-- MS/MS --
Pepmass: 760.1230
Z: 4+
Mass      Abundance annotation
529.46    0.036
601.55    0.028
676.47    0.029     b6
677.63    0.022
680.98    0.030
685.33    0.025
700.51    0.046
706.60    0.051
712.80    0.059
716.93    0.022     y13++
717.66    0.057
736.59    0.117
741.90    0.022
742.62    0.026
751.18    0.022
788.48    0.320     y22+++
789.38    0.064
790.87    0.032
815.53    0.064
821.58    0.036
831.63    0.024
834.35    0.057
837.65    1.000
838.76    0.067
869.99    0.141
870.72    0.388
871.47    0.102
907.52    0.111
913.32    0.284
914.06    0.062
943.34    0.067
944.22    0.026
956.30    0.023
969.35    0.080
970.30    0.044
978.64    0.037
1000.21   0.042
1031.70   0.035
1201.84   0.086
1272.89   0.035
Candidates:
#1 DGEQVFGVAHIFASFNDTFVHVTDLSGK (prob. 0.90)
PTMs: none
Share of listed intensity explained: 10%
Bond coverage: 2 of 27
Precursor neutral mass: 3036.463 Da

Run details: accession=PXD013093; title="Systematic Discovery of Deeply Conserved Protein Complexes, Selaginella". Source species: Selaginella moellendorffii. Recorded for this sample: run type: fraction series; material: green tissue; extract: native protein extract, size exclusion chromatography; fraction: SEC fraction 06. The sample was digested using trypsin. Tandem mass spectra were obtained on Orbitrap Fusion Lumos. The fragment scans are low resolution (about ±0.5 m/z).